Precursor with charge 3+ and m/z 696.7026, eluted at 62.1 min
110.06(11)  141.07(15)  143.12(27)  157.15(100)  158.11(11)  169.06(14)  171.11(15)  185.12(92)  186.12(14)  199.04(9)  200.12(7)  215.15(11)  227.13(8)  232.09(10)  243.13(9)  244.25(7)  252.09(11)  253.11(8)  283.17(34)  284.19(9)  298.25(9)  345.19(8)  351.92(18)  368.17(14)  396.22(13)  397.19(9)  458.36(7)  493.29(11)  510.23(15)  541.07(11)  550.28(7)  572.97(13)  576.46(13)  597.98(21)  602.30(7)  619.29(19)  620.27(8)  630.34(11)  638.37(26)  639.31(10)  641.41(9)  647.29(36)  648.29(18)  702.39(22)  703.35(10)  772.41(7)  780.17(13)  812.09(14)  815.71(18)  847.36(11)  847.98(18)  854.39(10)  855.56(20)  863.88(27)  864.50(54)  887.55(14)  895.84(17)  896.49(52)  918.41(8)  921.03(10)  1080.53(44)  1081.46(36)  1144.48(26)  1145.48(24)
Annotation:
ion	m/z
y2+ +GR	232.09
y3+ +I	345.19
y4+ +I	458.36
y6+ +PM[Oxidation]	702.39
y6++	351.92
y8+ +SE	918.41
y10+ +PE	1144.48
y10++	572.97
y11++ +H	641.41
y14++ +NIN	812.09
y15++ +A	847.36
y16++ +P	895.84
b2+ +AI	185.12
b3+ +I	298.25
y2-NH3+	215.15
a2+ or y1-H2O+	157.15
imm(H)	110.06
y6+ iso1	703.35
Assignment: AIIPANINHPESEPM[Oxidation]IIGR
Certainty: firm, 99%
Modifications: oxidation on M15; Elemental formula: C91H150N26O28S; Neutral mass: 2087.086 Da; Order taken from the database: A1-I2, N6-N8, P10-E11, S12-E13, P14-M15, G18-R19

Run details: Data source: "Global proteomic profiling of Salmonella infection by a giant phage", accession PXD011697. Source species: Salmonella phage SPN3US. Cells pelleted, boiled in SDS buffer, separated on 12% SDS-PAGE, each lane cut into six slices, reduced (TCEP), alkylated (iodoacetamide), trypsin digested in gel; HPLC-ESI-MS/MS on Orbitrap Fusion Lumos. Sample conditions: material: cells; medium: M9CA medium with glucose. The peptides come from proteins digested with trypsin. Instrument for these spectra: Orbitrap Fusion Lumos. Expect fragment mass errors of up to 0.5 m/z.